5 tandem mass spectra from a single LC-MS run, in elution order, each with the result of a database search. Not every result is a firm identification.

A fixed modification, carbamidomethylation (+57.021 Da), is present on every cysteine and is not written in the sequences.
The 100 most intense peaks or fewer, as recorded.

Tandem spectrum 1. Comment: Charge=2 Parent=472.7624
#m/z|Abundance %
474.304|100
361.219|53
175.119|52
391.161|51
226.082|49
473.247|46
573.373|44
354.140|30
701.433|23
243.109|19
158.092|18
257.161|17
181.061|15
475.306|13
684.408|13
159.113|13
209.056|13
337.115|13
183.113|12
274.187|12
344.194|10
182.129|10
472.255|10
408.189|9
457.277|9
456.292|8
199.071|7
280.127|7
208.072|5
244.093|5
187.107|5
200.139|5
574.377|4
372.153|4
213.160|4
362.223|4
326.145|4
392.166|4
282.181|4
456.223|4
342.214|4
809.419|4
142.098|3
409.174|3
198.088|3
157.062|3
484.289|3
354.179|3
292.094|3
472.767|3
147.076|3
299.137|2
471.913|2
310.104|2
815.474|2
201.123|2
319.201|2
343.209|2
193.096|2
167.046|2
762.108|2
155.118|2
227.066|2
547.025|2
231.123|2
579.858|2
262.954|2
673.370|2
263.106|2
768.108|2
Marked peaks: 175.12 = y1 | 274.19 = y2 | 361.22 = y3 | 573.37 = y5 | 701.43 = y6 | 815.47 = y7 | 244.09 = b2 | 372.15 = b3 | 158.09 = y1-17 | 257.16 = y2-17 | 343.21 = y3-18 | 344.19 = y3-17 | 456.29 = y4-18 | 457.28 = y4-17 | 684.41 = y6-17 | 342.21 = y6-18^2+ | 226.08 = b2-18 | 227.07 = b2-17 | 354.14 = b3-18 | 159.11 = SV-28 internal | 183.11 = LS-18 internal | 187.11 = SV internal | 201.12 = LS internal | 213.16 = VL internal | 243.11 = NQ internal | 362.22 = y3 iso1 | 574.38 = y5 iso1
First choice: ENQVLSVR, 0.99
Molecular formula: C39H69N13O14
Protein: Bone marrow stromal antigen 2 (BST2, Q10589)
Protein positions: 140-147

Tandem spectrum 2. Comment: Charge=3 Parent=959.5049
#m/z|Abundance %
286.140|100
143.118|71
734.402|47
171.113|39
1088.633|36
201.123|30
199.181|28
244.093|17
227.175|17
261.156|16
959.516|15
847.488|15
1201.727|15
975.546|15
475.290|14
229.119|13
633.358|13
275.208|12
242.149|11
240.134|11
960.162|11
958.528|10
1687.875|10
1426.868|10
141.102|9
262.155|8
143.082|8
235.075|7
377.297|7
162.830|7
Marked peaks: 275.21 = y2 | 475.29 = y4 | 633.36 = y6 | 734.40 = y7 | 847.49 = y8 | 975.55 = y9 | 1088.63 = y10 | 1201.73 = y11 | 1687.88 = y15 | 171.11 = b2 | 286.14 = b3 | 143.12 = a2 | 199.18 = LI-28 internal | 201.12 = ID-28 internal | 227.18 = LI internal | 229.12 = ID internal | 242.15 = QL internal | 244.09 = DQ internal
First choice: GIDIYSVGIGDVDDQQLIQITGTAEKK, 0.90
Molecular formula: C125H206N32O45
Protein: Collagen alpha-6(VI) chain (COL6A6, A6NMZ7)
Protein positions: 1129-1155

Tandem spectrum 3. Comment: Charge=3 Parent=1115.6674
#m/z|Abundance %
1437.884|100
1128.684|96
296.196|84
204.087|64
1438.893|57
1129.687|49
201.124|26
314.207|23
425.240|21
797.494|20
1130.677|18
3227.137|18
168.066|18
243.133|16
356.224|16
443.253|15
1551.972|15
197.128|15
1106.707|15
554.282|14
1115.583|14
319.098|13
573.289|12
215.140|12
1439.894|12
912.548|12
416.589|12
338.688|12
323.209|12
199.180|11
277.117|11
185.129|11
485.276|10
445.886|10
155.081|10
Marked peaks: 1128.68 = y10 | 1437.88 = y13 | 201.12 = b2 | 314.21 = b3 | 338.69 = y6-17^2+ | 296.20 = b3-18 | 185.13 = LA internal | 197.13 = PV internal | 215.14 = LT internal | 243.13 = LE internal | 323.21 = PPK internal | 443.25 = SLLE internal | 1129.69 = y10 iso1 | 1438.89 = y13 iso1 | 1439.89 = y13 iso2
First choice: LSLLEELSLAENQLLKLPVLPPKLTLFNAK, 0.60

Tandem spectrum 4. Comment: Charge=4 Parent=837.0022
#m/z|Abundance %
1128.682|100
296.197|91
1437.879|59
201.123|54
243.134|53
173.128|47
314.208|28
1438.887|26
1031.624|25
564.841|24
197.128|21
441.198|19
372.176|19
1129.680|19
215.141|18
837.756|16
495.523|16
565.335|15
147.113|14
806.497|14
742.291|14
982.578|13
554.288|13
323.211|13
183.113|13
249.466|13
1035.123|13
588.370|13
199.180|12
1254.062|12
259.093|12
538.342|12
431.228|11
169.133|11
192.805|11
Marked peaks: 147.11 = y1 | 1031.62 = y9 | 1128.68 = y10 | 564.84 = y10^2+ | 1437.88 = y13 | 201.12 = b2 | 314.21 = b3 | 183.11 = b2-18 | 296.20 = b3-18 | 173.13 = a2 | 169.13 = PV-28 internal | 197.13 = PV internal | 215.14 = LT internal | 243.13 = LE internal | 259.09 = EE internal | 323.21 = PPK internal | 372.18 = LEE internal | 1129.68 = y10 iso1 | 1438.89 = y13 iso1
First choice: LSLLEELSLAENQLLKLPVLPPKLTLFNAK, 0.60

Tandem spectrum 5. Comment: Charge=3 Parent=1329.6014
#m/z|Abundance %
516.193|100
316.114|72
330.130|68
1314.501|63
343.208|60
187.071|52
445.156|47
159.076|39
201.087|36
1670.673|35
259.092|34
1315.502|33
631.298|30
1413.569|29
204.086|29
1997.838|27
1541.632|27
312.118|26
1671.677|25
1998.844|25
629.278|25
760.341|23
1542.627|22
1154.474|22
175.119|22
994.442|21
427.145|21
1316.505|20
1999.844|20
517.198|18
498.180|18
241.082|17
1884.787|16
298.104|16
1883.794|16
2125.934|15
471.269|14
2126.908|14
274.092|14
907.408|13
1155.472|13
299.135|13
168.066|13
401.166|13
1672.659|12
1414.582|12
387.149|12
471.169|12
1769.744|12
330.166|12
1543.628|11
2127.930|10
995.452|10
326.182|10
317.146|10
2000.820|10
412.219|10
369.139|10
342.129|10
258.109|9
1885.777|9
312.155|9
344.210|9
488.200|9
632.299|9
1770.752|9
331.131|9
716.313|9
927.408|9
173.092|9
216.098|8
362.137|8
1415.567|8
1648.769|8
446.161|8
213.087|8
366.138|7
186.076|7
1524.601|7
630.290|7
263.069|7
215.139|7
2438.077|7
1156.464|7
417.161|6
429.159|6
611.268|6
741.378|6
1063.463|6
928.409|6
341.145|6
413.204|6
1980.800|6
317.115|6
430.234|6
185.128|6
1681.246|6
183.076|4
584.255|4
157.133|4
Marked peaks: 175.12 = y1 | 343.21 = y3 | 471.27 = y4 | 631.30 = y5 | 760.34 = y6 | 907.41 = y7 | 994.44 = y8 | 1154.47 = y9 | 1314.50 = y10 | 1413.57 = y11 | 1541.63 = y12 | 1670.67 = y13 | 1769.74 = y14 | 1883.79 = y15 | 1997.84 = y16 | 2125.93 = y17 | 1063.46 = y17^2+ | 187.07 = b2 | 316.11 = b3 | 445.16 = b4 | 516.19 = b5 | 629.28 = b6 | 716.31 = b7 | 326.18 = y3-17 | 1524.60 = y12-17 | 1980.80 = y16-17 | 298.10 = b3-18 | 427.15 = b4-18 | 498.18 = b5-18 | 611.27 = b6-18 | 927.41 = b9-18 | 159.08 = a2 | 417.16 = a4 | 488.20 = a5 | 157.13 = AI-28 internal | 173.09 = AE-28 internal | 183.08 = AE-18 internal | 185.13 = AI internal | 201.09 = AE internal | 215.14 = TI internal | 216.10 = SQ internal | 241.08 = EE-18 internal | 258.11 = EQ internal | 259.09 = EE internal | 263.07 = DM[Oxidation] internal | 299.14 = SQT-18 internal | 312.12 = AEE-18 internal | 312.16 = TID-18 internal | 317.15 = SQT internal | 330.13 = AEE internal | 330.17 = TID internal | 362.14 = VDM[Oxidation] internal | 401.17 = AEEA internal | 317.12 = b3 iso1 | 331.13 = AEE internal iso1 | 344.21 = y3 iso1 | 446.16 = b4 iso1 | 517.20 = b5 iso1 | 632.30 = y5 iso1 | 928.41 = b9-18 iso1 | 995.45 = y8 iso1 | 1155.47 = y9 iso1 | 1315.50 = y10 iso1 | 1316.51 = y10 iso2 | 1414.58 = y11 iso1 | 1542.63 = y12 iso1 | 1543.63 = y12 iso2 | 1671.68 = y13 iso1 | 1770.75 = y14 iso1 | 1884.79 = y15 iso1 | 1885.78 = y15 iso2 | 1998.84 = y16 iso1 | 1999.84 = y16 iso2
First choice: DAEEAISQTIDTIVDM[Oxidation]IKNNVEQVCCSFECQPAR, 0.99
Molecular formula: C163H264N46O62S4
Protein: Collagen alpha-1(VI) chain (COL6A1, P12109)
Protein positions: 223-256

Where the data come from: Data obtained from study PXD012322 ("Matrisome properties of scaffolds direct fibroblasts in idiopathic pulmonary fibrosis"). Source organism: Homo sapiens. Experimental condition: clinical group: healthy. The proteins had been digested by trypsin. Setup: Q Exactive, HCD.